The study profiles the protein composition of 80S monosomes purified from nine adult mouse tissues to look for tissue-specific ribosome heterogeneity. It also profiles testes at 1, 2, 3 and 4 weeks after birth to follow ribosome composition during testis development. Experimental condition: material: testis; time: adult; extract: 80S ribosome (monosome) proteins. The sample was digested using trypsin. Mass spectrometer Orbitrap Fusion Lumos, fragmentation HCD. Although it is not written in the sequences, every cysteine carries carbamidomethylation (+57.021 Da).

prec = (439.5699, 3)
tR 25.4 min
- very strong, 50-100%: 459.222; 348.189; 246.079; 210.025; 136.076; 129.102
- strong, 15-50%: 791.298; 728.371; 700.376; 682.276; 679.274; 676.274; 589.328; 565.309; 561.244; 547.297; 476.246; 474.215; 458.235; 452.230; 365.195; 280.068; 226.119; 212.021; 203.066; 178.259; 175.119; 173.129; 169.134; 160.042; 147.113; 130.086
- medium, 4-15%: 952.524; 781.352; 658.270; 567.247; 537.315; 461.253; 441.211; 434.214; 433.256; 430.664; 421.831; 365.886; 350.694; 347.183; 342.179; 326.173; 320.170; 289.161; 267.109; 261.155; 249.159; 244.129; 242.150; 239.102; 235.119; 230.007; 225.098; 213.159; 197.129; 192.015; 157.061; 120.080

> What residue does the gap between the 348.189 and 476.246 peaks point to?
Gap 128.057: glutamine (Q), residue mass 128.059.

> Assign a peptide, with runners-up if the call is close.
NIHSLYLQSNK
Estimated confidence: 0.99

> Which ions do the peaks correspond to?
imm(Y) (136.076) | y4-NH3 (459.222) | y3 (348.189) | y1-H2O (129.102) | b5-H2O (547.297) | y4 (476.246) | y5 (589.328) | b6 (728.371) | y4-H2O (458.235) | b4 (452.230) | y1 (147.113) | b5 (565.309) | b3 (365.195) | a6 (700.376) | y1-NH3 (130.086) | y2 (261.155) | b4-H2O (434.214) | b3-H2O (347.183) | internal LQ (242.150) | a5 (537.315) | y2-NH3 (244.129) | y8 (952.524) | internal HS (225.098)

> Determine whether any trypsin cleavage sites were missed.
Missed sites: 0.

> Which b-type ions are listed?
b3, b4, b5 and b6.

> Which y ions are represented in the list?
y1, y2, y3, y4, y5 and y8.